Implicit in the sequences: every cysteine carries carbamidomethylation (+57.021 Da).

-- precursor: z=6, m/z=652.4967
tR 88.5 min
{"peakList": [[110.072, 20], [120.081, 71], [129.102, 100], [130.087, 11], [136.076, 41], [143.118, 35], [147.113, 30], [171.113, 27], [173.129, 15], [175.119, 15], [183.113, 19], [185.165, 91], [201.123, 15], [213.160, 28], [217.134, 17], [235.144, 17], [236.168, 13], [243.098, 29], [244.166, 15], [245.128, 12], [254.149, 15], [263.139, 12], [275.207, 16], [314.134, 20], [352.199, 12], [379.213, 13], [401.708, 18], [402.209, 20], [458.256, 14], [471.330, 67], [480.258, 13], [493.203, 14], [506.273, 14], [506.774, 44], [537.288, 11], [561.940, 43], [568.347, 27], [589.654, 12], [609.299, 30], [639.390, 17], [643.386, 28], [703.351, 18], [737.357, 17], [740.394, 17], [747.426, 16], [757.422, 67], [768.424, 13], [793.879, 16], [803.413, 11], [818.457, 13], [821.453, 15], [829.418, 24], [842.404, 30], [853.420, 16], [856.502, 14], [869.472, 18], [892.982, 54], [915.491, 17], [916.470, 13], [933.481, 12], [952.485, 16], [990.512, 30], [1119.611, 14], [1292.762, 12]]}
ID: IVTIHQEPFVYVKPTM[Oxidation]SDGTCKEEFTVNGDPVKK [uncertain, 60%]
Measured neutral mass: 3908.937 Da
Assigned peaks: 129.102 (y1-H2O); 185.165 (a2); 120.081 (Imm-F); 471.330 (y4); 757.422 (y7); 136.076 (Imm-Y); 147.113 (y1); 213.160 (b2); 643.386 (y6); 568.347 (y5-H2O); 110.072 (Imm-H); 740.394 (y7-NH3); 275.207 (y2); 821.453 (b7); 236.168 (y4^2); 379.213 (y7^2); 480.258 (internal TIHQ); 352.199 (internal TIH); 130.087 (y1-NH3)

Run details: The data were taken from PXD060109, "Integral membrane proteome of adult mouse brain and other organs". The analysed material came from Mus musculus. The sample: genotype: wild type; material: forebrain; extract: integral membrane fraction (carbonate-extracted); time: adult. For digestion, trypsin was used.